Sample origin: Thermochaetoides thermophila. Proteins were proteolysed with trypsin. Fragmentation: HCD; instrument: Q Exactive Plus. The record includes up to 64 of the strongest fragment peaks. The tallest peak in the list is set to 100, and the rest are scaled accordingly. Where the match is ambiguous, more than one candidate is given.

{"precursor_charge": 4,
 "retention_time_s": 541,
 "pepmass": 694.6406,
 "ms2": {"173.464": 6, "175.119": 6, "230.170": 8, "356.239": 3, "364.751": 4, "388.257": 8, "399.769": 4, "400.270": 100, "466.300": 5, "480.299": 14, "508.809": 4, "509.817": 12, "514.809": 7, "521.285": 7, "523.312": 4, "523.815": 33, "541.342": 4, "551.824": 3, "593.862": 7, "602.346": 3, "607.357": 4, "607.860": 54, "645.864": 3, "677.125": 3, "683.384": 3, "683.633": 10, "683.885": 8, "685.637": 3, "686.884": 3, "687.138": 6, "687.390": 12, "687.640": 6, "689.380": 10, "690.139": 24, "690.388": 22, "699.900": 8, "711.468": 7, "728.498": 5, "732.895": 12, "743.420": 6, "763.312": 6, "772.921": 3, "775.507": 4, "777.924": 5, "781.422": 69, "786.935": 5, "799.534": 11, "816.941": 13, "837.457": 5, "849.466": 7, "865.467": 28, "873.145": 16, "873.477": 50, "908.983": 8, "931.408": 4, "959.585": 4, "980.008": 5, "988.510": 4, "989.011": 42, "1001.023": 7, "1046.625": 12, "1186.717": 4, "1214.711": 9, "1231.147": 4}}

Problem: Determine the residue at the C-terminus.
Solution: That is arginine (R).

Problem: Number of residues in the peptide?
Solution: Its length is 21 residues.

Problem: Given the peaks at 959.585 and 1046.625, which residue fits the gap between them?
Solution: It works out to 87.040, which fits serine (S) (residue mass 87.032).

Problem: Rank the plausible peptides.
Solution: [TMT6plex]-TK[TMT6plex]SPSSPAPSSSTSTDAPVK[TMT6plex]R
Reliability: almost certain
Also possible: -

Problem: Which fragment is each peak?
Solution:
175.119  y1
230.170  cleaved tag
356.239  y4-17^2+
364.751  y4^2+
388.257  b3^2+
400.270  y5^2+
480.299  b5^2+
514.809  b6-18^2+
521.285  y13^3+
523.815  b6^2+
551.824  y8^2+
602.346  y9^2+
607.860  b8^2+
645.864  y10^2+
689.380  y11^2+
690.139  precursor-18^4+
690.388  precursor-17^4+
699.900  b10^2+
711.468  y4-17
728.498  y4
732.895  y12^2+
743.420  b11^2+
775.507  b3
777.924  b12-18^2+
781.422  y13^2+
786.935  b12^2+
799.534  y5
816.941  y14^2+
837.457  b13^2+
865.467  y15^2+
908.983  y16^2+
959.585  b5
980.008  b16-18^2+
989.011  b16^2+
1001.023  y18^2+
1046.625  b6
1186.717  a8
1214.711  b8

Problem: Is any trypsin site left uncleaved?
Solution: 2 found, after K2 and K20.

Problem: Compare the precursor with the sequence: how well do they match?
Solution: Since the calculated m/z is 694.6418, the error works out to -1.8 ppm.

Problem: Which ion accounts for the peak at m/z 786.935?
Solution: m/z 786.935 = b12^2+; the first 12 residues (TKSPSSPAPSSS), charge 2+.

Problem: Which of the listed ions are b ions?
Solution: b3, b5, b6, b8, b10, b11, b12, b13 and b16.